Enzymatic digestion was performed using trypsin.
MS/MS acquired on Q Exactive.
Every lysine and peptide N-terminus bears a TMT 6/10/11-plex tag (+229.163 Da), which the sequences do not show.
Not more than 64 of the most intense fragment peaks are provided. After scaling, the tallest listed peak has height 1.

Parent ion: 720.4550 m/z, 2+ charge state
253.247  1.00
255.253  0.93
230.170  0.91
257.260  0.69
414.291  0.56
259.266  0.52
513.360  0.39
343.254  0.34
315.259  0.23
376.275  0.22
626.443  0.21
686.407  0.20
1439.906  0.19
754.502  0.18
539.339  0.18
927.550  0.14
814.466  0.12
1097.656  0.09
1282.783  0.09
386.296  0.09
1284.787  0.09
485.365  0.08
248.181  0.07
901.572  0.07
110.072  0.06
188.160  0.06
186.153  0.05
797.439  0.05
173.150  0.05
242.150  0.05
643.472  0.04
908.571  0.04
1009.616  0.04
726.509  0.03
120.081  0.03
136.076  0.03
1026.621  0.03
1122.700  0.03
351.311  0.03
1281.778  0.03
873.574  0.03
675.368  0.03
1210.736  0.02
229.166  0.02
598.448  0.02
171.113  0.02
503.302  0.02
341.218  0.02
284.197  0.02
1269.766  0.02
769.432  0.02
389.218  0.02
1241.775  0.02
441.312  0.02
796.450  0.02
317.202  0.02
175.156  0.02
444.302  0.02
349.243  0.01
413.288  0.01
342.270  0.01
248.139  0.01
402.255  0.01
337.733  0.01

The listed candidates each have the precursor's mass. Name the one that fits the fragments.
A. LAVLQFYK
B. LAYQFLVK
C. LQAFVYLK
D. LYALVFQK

A: LAVLQFYK.

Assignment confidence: 99%
Peak annotations: 230.170: whole tag, 414.291: b2, 513.360: b3, 343.254: b1, 315.259: a1, 376.275: y1, 626.443: b4, 686.407: y3, 1439.906: parent, 754.502: b5, 539.339: y2, 927.550: y5, 814.466: y4, 1097.656: y7, 386.296: a2, 485.365: a3, 901.572: b6, 797.439: y4-NH3, 726.509: a5, 120.081: immonium F, 136.076: immonium Y, 1026.621: y6, 873.574: a6, 598.448: a4, 341.218: internal VLQ, 284.197: internal AVL, 389.218: internal LQF, 796.450: y4-H2O